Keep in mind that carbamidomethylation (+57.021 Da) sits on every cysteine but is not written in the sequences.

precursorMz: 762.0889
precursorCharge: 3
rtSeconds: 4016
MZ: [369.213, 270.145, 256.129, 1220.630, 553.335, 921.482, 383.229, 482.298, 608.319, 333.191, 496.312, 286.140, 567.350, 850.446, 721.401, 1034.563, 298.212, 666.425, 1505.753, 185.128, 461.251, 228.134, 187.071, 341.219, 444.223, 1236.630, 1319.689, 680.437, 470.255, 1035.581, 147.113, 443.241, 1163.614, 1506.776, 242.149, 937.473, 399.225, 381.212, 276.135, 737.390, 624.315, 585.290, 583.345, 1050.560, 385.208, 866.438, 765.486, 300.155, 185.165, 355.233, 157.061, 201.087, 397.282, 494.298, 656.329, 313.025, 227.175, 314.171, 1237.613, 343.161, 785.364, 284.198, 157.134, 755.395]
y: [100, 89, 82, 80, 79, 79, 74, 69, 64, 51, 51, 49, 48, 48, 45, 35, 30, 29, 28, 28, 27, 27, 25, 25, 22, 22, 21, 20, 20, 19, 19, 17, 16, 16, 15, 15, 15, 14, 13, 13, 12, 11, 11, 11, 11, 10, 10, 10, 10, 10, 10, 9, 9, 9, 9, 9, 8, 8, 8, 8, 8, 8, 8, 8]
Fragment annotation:
y1 +K: 147.11
y2 +W: 333.19
y3 +Q: 461.25
y4 +F: 608.32
y5 +L: 721.40
y6 +E: 850.45
y7 +A: 921.48
y8 +L: 1034.56
y9 +E: 1163.61
y10 +G: 1220.63
y11 +V: 1319.69
y13 +GE: 1505.75
b1 +[Acetyl]-N: 157.06
b2 +L: 270.15
b3 +L: 383.23
b4 +L: 496.31
b5 +A: 567.35
b6 +L: 680.44
y3-H2O: 443.24
y3-NH3: 444.22
a2: 242.15
a3: 355.23
int. LA-CO: 157.13
int. LA: 185.13
int. GE: 187.07
int. AE: 201.09
int. LL: 227.18
int. FQ: 276.14
int. ALV: 284.20
int. VGE: 286.14
int. LLA: 298.21
int. GEL: 300.16
int. ELA: 314.17
int. ALVG: 341.22
int. GEVG: 343.16
int. VGEV: 385.21
int. LALV: 397.28
int. LVGE: 399.23
Match: [Acetyl]-NLLLALVGEVGELAELFQWK
Posterior probability: 99%
Alternatives: none in contention
Molecular formula: C108H170N24O30 | Precursor error: -2.9 ppm | Share of listed intensity explained: 64% | From protein: dCTP pyrophosphatase 1 (DCTPP1, Q9H773) | Position in protein: 55-74 | Observed mass: 2283.245 Da

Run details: Sample origin: Homo sapiens. Peptides were generated by digestion with trypsin. Fragmented using HCD.